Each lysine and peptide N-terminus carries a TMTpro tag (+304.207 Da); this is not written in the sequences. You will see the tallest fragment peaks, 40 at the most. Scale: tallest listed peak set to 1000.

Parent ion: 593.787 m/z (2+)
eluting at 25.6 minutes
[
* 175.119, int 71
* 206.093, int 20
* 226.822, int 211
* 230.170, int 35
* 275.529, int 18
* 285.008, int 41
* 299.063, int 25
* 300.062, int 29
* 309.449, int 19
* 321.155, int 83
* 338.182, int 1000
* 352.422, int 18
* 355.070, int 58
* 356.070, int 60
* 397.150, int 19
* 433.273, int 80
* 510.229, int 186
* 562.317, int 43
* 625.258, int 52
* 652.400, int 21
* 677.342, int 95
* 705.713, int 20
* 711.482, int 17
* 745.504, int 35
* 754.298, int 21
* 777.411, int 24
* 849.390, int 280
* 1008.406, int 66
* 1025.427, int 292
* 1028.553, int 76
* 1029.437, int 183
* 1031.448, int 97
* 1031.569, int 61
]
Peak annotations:
y_1 175.119
y_2 338.182
y_4 510.229
y_5 625.258
y_6 754.298
b_1 433.273
b_2 562.317
b_3 677.342
b_5 849.390
y_2-NH3 321.155
Candidate: QEDGDYR
ID confidence: 98%
Mods: only the fixed ones
Formula: C43[13C]7H76N12[15N]2O19
Calculated mass: 1185.5587 Da
Share of listed intensity explained: 57%
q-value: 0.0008

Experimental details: Enzyme used for proteolysis: trypsin. MS instrument: Orbitrap Fusion Lumos.